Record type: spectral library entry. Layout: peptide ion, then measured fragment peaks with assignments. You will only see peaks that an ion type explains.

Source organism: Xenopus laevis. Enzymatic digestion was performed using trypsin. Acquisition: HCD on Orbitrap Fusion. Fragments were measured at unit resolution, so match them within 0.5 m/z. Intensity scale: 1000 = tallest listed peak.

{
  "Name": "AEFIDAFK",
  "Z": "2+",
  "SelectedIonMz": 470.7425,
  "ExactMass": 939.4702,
  "msms": [[120.17, 284, "imm F"], [129.14, 457, "y1-H2O"], [147.09, 363, "y1"], [173.06, 1000, "a2"], [201.08, 490, "b2"], [294.20, 292, "y2"], [365.21, 228, "y3"], [366.17, 82, "y3 isotope"], [480.22, 469, "y4"], [593.33, 269, "y5"], [740.36, 471, "y6"], [851.38, 42, "y7-H2O"]]
}
Probability: 99%

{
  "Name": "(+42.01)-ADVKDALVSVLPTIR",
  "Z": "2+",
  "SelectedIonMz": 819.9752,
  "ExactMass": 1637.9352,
  "msms": [[175.12, 215, "y1"], [201.09, 321, "a2"], [229.11, 335, "b2"], [300.09, 333, "a3"], [328.16, 261, "b3"], [428.16, 211, "a4"], [469.26, 176, "y4-NH3"], [486.23, 650, "y4"], [487.25, 97, "y4 isotope"], [553.24, 113, "b5-H2O"], [571.20, 553, "b5"], [599.34, 273, "y5"], [614.32, 116, "a6"], [642.17, 277, "b6"], [698.31, 284, "y6"], [699.41, 153, "y6 isotope"], [705.97, 230, "y13(2+)"], [785.42, 1000, "y7"], [786.42, 451, "y7 isotope"], [811.06, 208, "parent-H2O(2+)"], [884.46, 764, "y8"], [885.45, 409, "y8 isotope"], [997.63, 518, "y9"], [998.69, 302, "y9 isotope"], [1068.66, 559, "y10"], [1069.61, 262, "y10 isotope"], [1183.64, 890, "y11"], [1184.66, 720, "y11 isotope"], [1311.72, 317, "y12"], [1312.75, 230, "y12 isotope"]]
}
Probability: 99%